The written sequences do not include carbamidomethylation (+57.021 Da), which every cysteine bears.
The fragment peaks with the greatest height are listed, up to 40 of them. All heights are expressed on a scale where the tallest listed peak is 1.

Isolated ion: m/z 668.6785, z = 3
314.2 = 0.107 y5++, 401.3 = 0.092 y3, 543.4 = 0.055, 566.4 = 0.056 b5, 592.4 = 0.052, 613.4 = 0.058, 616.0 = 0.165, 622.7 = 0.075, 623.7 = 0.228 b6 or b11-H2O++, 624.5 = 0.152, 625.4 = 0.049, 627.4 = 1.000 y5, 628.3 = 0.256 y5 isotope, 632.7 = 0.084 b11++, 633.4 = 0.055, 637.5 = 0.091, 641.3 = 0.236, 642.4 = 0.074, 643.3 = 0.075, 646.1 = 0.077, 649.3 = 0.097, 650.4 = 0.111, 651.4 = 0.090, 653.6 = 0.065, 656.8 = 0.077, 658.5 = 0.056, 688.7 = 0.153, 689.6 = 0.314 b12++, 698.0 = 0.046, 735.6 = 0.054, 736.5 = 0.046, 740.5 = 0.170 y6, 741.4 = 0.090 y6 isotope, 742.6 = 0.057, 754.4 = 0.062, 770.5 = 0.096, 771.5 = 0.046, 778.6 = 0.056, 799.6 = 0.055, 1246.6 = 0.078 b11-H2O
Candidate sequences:
- [Delta:H(2)C(2)]-IIELAGYLDSYIPEPER, probability 0.35
- something else, probability 0.65

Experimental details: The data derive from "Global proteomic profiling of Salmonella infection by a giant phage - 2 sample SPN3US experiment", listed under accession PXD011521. The sample was digested using trypsin. Instrument for these spectra: LTQ Orbitrap Velos. MS2 resolution: low (0.5 m/z tolerance).